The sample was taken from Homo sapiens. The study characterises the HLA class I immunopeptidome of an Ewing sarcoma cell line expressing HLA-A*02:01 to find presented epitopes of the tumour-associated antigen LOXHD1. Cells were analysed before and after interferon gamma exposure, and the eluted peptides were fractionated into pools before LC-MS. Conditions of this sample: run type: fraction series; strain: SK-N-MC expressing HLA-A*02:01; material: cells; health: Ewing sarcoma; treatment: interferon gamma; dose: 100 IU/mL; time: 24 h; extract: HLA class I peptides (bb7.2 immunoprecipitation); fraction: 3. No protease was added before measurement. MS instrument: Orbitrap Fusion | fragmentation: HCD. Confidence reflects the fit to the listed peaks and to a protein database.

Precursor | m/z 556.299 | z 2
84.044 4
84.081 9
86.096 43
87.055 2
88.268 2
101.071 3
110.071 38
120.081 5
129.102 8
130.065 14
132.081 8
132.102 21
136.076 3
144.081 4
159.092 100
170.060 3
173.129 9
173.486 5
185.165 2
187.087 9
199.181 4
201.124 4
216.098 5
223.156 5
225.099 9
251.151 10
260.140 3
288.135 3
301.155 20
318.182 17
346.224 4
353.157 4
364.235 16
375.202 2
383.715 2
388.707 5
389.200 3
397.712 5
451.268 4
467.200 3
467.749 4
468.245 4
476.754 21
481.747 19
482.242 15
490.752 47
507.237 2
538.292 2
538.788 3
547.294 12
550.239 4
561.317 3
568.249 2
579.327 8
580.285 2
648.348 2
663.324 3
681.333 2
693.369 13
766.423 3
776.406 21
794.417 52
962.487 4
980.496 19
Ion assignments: 132.10: y1 +L; 318.18: y2 +W; 364.24: b3 +LLH; 451.27: b4 +S; 579.33: b5 +Q; 693.37: b6 +N; 794.42: b7 +T; 397.71: b7 2+; 980.50: b8 +W; 490.75: b8 2+; 346.22: b3-H2O; 561.32: b5-H2O; 776.41: b7-H2O; 388.71: b7-H2O 2+; 389.20: b7-NH3 2+; 962.49: b8-H2O; 481.75: b8-H2O 2+; 482.24: b8-NH3 2+; 199.18: a2; 766.42: a7; 547.29: parent-H2O 2+; 216.10: internal SQ; 223.16: internal LH-CO; 225.10: internal HS; 251.15: internal LH; 260.14: internal TW-CO; 288.14: internal TW; 353.16: internal HSQ; 467.20: internal HSQN; 84.04: Imm-Q-NH3; 86.10: Imm-L/I; 87.06: Imm-N; 101.07: Imm-Q; 110.07: Imm-H; 159.09: Imm-W
Candidate sequences:
  LLHSQNTWL [almost certain, 99%]
PTMs: none; Molecular formula: C51H78N14O14; Matched intensity: 77%; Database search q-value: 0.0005; Measured neutral mass: 1110.583 Da; Order taken from the database: L1-H3